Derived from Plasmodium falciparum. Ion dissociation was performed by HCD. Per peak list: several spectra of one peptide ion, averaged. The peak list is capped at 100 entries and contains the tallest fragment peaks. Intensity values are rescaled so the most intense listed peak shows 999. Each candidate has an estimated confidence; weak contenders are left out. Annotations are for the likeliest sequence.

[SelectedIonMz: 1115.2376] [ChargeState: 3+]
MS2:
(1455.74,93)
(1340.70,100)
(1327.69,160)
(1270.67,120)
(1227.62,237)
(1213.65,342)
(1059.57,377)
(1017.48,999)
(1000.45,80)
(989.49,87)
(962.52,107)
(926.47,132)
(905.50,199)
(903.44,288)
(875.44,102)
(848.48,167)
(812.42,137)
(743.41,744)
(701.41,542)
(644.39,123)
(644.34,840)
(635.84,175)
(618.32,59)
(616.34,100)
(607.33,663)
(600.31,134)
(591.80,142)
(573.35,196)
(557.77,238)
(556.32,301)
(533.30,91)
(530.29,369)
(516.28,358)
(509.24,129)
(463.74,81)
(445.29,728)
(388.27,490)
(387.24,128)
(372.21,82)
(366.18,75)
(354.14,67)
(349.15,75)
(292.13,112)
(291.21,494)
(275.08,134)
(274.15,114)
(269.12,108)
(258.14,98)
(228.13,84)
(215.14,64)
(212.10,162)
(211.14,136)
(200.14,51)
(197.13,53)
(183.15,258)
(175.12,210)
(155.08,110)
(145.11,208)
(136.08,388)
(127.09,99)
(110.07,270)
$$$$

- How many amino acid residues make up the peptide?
  31 residues long.

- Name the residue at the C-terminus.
  Lysine, K.

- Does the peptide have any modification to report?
  Yes (an iTRAQ 4-plex tag on the N-terminus, carbamidomethylation on C6 and an iTRAQ 4-plex tag on K31).

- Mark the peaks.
  int GP-CO at 127.09 | imm(Y) at 136.08 | whole tag at 145.11 | int GP at 155.08 | int PI-CO at 183.15 | int QV-CO at 200.14 | int PI at 211.14 | int NP at 212.10 | int QV at 228.13 | int ISG at 258.14 | int GGPG at 269.12 | b1 at 274.15 | int C[+57.0215]N at 275.08 | y1 at 291.21 | int YQ at 292.13 | int YQG at 349.15 | int PGPGG at 366.18 | b2 at 387.24 | y2 at 388.27 | y3 at 445.29 | b3 at 516.28 | y10²⁺ at 530.29 | y4-NH3 at 556.32 | y4 at 573.35 | y12²⁺ at 607.33 | a4 at 616.34 | y13²⁺ at 635.84 | b4 at 644.34 | y5 at 644.39 | y6 at 701.41 | b5 at 743.41 | y7 at 848.48 | a6 at 875.44 | b6 at 903.44 | y8 at 905.50 | y9 at 962.52 | a7 at 989.49 | b7-NH3 at 1000.45 | b7 at 1017.48 | y10 at 1059.57 | y12 at 1213.65 | b9 at 1227.62 | y13 at 1270.67 | y14 at 1327.69 | b10 at 1340.70 | y16 at 1455.74

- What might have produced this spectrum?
  [+144.1021]-ELEQVC[+57.0215]NPIISGLYQGAGGPGPGGFGAQGPK[+144.1021]
ID confidence: very strong

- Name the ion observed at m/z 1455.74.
  Identity of m/z 1455.74: y16 - the last 16 residues (GAGGPGPGGFGAQGPK), charge 1+.